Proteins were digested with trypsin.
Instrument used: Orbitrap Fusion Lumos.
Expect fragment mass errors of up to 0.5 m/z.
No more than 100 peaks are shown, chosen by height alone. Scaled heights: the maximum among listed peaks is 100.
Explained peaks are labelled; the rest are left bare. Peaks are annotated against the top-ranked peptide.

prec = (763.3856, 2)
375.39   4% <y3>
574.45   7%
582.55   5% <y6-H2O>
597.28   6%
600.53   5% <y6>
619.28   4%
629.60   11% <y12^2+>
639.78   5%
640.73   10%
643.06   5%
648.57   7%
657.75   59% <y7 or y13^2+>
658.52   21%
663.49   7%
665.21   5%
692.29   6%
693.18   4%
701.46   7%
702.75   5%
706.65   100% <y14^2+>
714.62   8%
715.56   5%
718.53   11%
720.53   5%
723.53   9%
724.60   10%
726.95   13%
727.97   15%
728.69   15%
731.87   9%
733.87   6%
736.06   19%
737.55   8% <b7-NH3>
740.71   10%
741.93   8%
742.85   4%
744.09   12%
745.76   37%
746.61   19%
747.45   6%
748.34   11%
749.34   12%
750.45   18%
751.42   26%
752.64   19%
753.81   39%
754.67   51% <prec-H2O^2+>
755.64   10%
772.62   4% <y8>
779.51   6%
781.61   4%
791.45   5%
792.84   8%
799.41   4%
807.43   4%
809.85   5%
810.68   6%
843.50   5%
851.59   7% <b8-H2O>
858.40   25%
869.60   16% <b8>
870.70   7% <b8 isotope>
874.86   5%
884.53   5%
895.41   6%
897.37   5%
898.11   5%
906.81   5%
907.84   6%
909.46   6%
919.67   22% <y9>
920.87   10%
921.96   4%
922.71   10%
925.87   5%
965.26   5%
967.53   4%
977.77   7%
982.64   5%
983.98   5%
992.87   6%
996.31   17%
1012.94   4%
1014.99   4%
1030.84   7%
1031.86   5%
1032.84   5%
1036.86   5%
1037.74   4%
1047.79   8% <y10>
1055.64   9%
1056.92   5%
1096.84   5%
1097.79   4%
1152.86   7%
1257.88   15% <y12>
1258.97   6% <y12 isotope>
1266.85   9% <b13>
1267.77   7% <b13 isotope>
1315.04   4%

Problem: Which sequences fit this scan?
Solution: NPGPLQFDGPGADLK
Confidence in the match: 0.99
Alternatives: nothing close

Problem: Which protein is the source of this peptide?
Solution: Probable ATP-dependent 6-phosphofructokinase (SELMODRAFT_108705, D8S5A3), residues 536 to 550; the same sequence is also encoded elsewhere (other genes: 1).

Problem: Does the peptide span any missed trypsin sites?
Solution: No missed cleavages.